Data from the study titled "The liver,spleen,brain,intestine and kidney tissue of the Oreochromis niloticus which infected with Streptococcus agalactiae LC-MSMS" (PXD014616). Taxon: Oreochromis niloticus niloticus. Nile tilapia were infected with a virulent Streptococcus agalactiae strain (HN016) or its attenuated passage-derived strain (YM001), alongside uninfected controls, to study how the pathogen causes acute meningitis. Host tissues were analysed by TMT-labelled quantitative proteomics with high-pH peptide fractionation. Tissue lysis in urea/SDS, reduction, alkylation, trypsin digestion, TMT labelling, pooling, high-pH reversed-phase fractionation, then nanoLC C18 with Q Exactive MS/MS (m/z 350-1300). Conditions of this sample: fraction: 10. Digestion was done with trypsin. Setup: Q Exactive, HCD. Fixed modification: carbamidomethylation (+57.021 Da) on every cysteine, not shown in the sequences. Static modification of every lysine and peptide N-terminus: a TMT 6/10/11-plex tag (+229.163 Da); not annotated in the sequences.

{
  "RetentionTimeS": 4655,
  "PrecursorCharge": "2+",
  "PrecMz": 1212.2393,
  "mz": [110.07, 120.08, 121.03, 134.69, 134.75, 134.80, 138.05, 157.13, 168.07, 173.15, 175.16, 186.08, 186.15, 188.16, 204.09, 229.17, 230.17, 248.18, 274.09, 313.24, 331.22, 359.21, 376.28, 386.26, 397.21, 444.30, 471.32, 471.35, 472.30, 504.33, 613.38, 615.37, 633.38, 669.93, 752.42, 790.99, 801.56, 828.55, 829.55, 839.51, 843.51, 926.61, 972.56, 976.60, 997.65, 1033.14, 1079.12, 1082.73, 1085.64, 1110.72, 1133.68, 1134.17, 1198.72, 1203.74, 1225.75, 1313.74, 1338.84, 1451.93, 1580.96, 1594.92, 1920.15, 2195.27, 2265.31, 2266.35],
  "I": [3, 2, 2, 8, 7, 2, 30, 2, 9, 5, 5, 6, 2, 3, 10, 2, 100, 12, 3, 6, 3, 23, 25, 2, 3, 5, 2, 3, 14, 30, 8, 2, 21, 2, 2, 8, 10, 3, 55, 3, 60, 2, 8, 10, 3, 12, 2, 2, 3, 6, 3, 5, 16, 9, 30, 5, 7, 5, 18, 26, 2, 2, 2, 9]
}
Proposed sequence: EIKPALDLLEPIEQK
Certainty: 99%
Modified residues: only the fixed ones | Calculated mass: 2422.4655 Da | Bond coverage: 14 of 14 | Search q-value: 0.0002 | Species: Oreochromis niloticus | Stretches of unproven order: none
Peak annotations:
376.28  y1
504.33  y2
633.38  y3
843.51  y5
972.56  y6
1085.64  y7
1198.72  y8
1313.74  y9
1594.92  y12
976.60  y13^2
1033.14  y14^2
359.21  b1
472.30  b2
829.55  b3
926.61  b4
997.65  b5
1110.72  b6
1225.75  b7
613.38  b7^2
1338.84  b8
669.93  b8^2
1451.93  b9
1580.96  b10
790.99  b10^2
839.51  b11^2
1920.15  b13
615.37  y3-H2O
331.22  a1
444.30  a2
801.56  a3
1082.73  a6
1203.74  prec-NH3^2
397.21  int. PALD
471.35  int. IK
230.17  whole tag